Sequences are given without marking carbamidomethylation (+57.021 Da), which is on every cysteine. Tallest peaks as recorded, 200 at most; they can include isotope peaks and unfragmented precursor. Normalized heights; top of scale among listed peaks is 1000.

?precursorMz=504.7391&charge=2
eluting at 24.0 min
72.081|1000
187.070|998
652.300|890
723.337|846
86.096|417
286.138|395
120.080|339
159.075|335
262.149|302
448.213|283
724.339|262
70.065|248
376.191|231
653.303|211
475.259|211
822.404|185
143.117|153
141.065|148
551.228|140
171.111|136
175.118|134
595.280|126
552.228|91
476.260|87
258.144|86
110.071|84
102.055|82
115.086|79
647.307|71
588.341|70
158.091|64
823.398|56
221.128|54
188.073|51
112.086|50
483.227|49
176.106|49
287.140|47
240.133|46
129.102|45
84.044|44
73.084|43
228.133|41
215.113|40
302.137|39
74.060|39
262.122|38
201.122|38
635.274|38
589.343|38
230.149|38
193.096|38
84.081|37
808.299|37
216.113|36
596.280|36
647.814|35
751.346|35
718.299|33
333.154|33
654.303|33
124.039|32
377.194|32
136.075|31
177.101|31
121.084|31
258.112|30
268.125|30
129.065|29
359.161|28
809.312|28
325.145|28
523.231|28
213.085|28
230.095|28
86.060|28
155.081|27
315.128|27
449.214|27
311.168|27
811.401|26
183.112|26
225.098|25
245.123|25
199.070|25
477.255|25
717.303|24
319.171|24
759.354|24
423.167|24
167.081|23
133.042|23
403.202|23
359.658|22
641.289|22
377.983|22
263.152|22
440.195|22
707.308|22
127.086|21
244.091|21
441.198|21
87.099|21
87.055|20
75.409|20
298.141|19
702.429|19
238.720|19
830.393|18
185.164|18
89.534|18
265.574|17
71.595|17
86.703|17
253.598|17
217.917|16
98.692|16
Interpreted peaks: 175.118 = y1 +R, 262.149 = y2 +S, 448.213 = y4 +GE, 595.280 = y5 +F, 298.141 = y5++, 652.300 = y6 +G, 723.337 = y7 +A, 822.404 = y8 +V, 187.070 = b2 +GE, 286.138 = b3 +V, 158.091 = y1-NH3, 245.123 = y2-NH3, 635.274 = y6-NH3, 268.125 = b3-H2O, 159.075 = a2, 258.144 = a3, 129.065 = int AG, 143.117 = int VA-CO, 171.111 = int VA, 228.133 = int VAG, 333.154 = int AGFG, 72.081 = immonium V, 84.044 = immonium E-H2O, 102.055 = immonium E, 112.086 = immonium R-NH3, 120.080 = immonium F, 73.084 = immonium V isotope, 121.084 = immonium F isotope, 188.073 = b2 isotope, 263.152 = y2 isotope, 287.140 = b3 isotope, 449.214 = y4 isotope, 596.280 = y5 isotope, 653.303 = y6 isotope, 654.303 = y6 2nd isotope, 724.339 = y7 isotope
Leading candidate: GEVAGFGESR
Probability: 99%
Mods: none
Chemical formula: C42H65N13O16
Mass error: -3.5 ppm
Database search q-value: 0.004
From protein: Multifunctional protein CAD (CAD, P27708)
Protein's organism: Homo sapiens
Observed mass: 1007.464 Da

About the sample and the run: Sample origin: Homo sapiens. Conditions of this sample: strain: HepG2; material: cell lysate; genotype: stable expression of FLAG-tagged CAD; treatment: pull-down with bait FLAG-CAD; extract: anti-FLAG M2 affinity purification, on-bead tryptic digest. Digestion of the proteins employed trypsin. Acquisition: HCD on Q Exactive.